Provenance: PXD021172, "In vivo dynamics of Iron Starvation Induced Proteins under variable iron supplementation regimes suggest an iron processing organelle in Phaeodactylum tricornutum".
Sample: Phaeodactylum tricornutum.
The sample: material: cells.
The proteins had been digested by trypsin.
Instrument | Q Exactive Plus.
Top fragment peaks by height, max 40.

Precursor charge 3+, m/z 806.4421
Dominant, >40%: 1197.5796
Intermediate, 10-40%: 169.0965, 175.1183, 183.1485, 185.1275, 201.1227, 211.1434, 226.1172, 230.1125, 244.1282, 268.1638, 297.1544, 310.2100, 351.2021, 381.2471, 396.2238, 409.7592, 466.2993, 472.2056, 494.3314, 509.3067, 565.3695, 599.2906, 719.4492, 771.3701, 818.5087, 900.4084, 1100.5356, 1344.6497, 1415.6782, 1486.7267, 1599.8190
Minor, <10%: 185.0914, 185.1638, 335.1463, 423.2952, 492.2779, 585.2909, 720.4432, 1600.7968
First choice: [Carbamidomethyl]-APAVLPLVLAAFPSIEWIHC[Carbamidomethyl]R - 0.70
Fragment matches:
169.10,internal PA
175.12,y(1)
183.15,internal LP-CO
185.09,internal PS
185.13,internal LA
201.12,internal SI
211.14,internal LP
226.12,b(2)
268.16,internal PAV
297.15,b(3)
310.21,internal VLP
335.15,y(2)
381.25,internal PAVL
396.22,b(4)
423.30,internal VLPL
472.21,y(3)
494.33,internal PLVLA
509.31,b(5)
565.37,internal PLVLAA
585.29,y(4)
599.29,y(9)(2+)
719.45,b(7)
771.37,y(5)
818.51,b(8)
900.41,y(6)
1100.54,y(8)
1197.58,y(9)
1344.65,y(10)
1415.68,y(11)
1486.73,y(12)
1599.82,y(13)